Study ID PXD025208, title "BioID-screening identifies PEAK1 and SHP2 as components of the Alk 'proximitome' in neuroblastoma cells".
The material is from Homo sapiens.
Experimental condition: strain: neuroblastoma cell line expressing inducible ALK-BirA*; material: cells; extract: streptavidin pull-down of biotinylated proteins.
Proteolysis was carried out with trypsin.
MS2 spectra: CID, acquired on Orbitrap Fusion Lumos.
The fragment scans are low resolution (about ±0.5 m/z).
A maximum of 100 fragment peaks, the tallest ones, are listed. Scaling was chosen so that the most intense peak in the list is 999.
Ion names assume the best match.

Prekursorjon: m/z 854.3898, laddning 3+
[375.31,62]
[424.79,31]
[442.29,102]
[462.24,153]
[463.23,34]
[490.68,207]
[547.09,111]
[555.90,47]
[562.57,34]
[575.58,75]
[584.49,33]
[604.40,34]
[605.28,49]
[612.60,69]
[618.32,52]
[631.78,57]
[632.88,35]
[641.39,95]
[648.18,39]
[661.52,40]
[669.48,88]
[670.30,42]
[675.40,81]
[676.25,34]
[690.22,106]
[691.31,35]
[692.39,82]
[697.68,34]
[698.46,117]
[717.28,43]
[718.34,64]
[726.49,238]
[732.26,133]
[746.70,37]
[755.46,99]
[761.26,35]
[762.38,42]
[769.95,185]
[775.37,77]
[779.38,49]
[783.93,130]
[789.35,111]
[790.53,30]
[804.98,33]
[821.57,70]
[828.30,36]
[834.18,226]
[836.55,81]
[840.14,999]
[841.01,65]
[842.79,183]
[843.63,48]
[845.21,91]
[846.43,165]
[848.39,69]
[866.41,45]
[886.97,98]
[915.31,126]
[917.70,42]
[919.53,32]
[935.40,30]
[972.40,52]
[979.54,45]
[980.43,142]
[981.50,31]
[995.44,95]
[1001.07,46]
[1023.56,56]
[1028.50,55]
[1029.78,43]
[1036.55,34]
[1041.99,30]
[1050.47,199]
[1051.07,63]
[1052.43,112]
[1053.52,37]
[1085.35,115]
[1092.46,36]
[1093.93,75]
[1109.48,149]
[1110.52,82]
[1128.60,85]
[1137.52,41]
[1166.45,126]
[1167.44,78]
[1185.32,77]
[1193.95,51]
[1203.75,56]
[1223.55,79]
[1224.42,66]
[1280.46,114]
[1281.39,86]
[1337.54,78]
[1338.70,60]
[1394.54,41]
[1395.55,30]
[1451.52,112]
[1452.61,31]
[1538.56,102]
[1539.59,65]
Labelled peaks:
375.31  y3+
462.24  y4+
618.32  y6+
675.40  y7+
732.26  y8+
789.35  y9+
846.43  y10+
995.44  y11+
1052.43  y12+
1109.48  y13+
1166.45  y14+
1223.55  y15+
1280.46  y16+
1337.54  y17+
669.48  y17++
1394.54  y18+
1451.52  y19+
726.49  y19++
1538.56  y20+
769.95  y20++
442.29  b1+
605.28  b2+
692.39  b3+
779.38  b4+
866.41  b5+
1023.56  b6+
641.39  b10++
698.46  b12++
755.46  b14++
783.93  b15++
886.97  b17++
915.31  b18++
972.40  b20++
1001.07  b21++
1050.47  b22++
1093.93  b23++
1137.52  b24++
1193.95  b25++
840.14  y21-NH3++
1128.60  b24-H2O++
463.23  y4+ iso1
676.25  y7+ iso1
790.53  y9+ iso1
1053.52  y12+ iso1
1281.39  y16+ iso1
1539.59  y20+ iso1
Possible sequences:
#1 [+304.2071]-HYSSSR[+0.9840]SGGGGGGGGC[+45.9877]GGGGGVSSLR	90%
Modified residues: a TMTpro tag on the N-terminus, citrullination on R6 and methylthio (MMTS) blocking on C16 | Elemental formula: C94[13C]7H162N34[15N]2O38S2 | Theoretical neutral mass: 2560.1468 Da | Precursor error: +0.3 ppm | Matched intensity: 60% | Bonds covered: 25 of 25 | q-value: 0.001 | Source protein: Keratin, type I cytoskeletal 10 (KRT10, P13645) | Protein positions: 10-35 | Precursor neutral mass: 2560.148 Da | Order not fixed by the main ion series: none